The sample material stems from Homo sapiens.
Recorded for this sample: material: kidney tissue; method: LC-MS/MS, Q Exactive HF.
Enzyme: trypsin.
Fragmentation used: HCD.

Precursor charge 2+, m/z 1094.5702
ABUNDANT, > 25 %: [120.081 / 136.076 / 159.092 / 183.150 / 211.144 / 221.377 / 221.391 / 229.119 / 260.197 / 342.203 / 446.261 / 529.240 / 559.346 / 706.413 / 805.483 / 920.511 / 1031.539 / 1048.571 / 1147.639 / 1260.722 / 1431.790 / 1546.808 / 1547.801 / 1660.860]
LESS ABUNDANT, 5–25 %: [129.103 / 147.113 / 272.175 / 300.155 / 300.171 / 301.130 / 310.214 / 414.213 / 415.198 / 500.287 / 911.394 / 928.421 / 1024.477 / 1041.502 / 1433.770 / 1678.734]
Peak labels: 147.113 -> y1 | 260.197 -> y2 | 446.261 -> y4 | 559.346 -> y5 | 706.413 -> y6 | 805.483 -> y7 | 920.511 -> y8 | 1048.571 -> y9 | 1147.639 -> y10 | 1260.722 -> y11 | 1431.790 -> y13 | 1546.808 -> y14 | 1660.860 -> y15 | 229.119 -> b2 | 342.203 -> b3 | 928.421 -> b8 | 1041.502 -> b9 | 129.103 -> y1-H2O | 1031.539 -> y9-NH3 | 911.394 -> b8-NH3 | 1024.477 -> b9-NH3 | 272.175 -> int(LW-CO) | 300.155 -> int(LGE) | 300.171 -> int(LW) | 301.130 -> int(WN) | 414.213 -> int(LWN) | 415.198 -> int(DLW) | 529.240 -> int(DLWN) | 120.081 -> imm. F | 159.092 -> imm. W | 1547.801 -> y14 isotope
Leading candidate: IDLWNN[+0.9840]GNLVQDVFLGEIK
Reliability: 0.98
Modifications: deamidation on N6
Monoisotopic mass: 2187.1212 Da
Mass error: +2.1 ppm
From protein: Ras GTPase-activating protein 2 (RASA2, Q15283)
Protein's organism: Homo sapiens
Order not shown by the fragments: I1-D2, G7-N8, G16-E17